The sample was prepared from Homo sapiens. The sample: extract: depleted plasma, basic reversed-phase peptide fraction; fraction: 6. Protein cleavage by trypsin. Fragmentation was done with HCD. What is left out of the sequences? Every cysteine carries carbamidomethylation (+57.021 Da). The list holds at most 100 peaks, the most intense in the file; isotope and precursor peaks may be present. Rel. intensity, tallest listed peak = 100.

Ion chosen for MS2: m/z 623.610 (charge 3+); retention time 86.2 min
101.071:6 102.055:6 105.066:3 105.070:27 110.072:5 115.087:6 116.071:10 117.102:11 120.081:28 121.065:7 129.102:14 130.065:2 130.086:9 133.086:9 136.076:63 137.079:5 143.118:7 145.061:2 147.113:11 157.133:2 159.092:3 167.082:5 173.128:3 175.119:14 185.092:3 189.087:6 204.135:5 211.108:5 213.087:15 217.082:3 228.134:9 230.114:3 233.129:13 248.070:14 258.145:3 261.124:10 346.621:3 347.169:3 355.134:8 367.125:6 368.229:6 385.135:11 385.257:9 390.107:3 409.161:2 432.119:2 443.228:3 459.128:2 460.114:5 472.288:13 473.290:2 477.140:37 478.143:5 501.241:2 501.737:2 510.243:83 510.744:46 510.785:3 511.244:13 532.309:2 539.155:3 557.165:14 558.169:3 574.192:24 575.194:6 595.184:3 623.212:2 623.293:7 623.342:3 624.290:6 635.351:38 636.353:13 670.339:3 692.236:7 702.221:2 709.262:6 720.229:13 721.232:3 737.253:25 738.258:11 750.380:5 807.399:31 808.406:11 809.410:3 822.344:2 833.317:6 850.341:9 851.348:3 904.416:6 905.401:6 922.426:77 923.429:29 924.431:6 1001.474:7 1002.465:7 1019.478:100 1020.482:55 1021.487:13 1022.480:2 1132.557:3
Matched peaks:
175.12	y1
385.26	y3
472.29	y4
635.35	y5
750.38	y6
807.40	y7
922.43	y8
1019.48	y9
510.24	y9++
1132.56	y10
248.07	b2
477.14	b4
574.19	b5
737.25	b6
850.34	b7
368.23	y3-NH3
228.13	y4-NH3++
904.42	y8-H2O
905.40	y8-NH3
1001.47	y9-H2O
501.24	y9-H2O++
459.13	b4-H2O
460.11	b4-NH3
557.17	b5-NH3
720.23	b6-NH3
833.32	b7-NH3
709.26	a6
822.34	a7
167.08	SP-H2O internal
185.09	SP internal
213.09	PN[Deamidated] internal
233.13	PY-CO internal
261.12	PY internal
385.14	PN[Deamidated]GD internal
390.11	CDN internal
136.08	imm. Y
137.08	imm. Y 13C
473.29	y4 13C
478.14	b4 13C
510.74	y9++ 13C
511.24	y9++ 13C2
558.17	b5-NH3 13C
575.19	b5 13C
636.35	y5 13C
721.23	b6-NH3 13C
738.26	b6 13C
808.41	y7 13C
809.41	y7 13C2
851.35	b7 13C
923.43	y8 13C
924.43	y8 13C2
1020.48	y9 13C
1021.49	y9 13C2
ID: SCDNPYIPN[Deamidated]GDYSPLR, probability 99%
Mods: deamidation on N9 | Monoisotopic mass: 1867.8047 Da | Backbone bonds with an ion: 12 of 15 | From protein: Complement factor H (CFH, P08603) | Taxon: Homo sapiens | Neutral mass: 1867.808 Da | Residues whose order the peaks leave open: S1-C2, D3-N4, P14-L15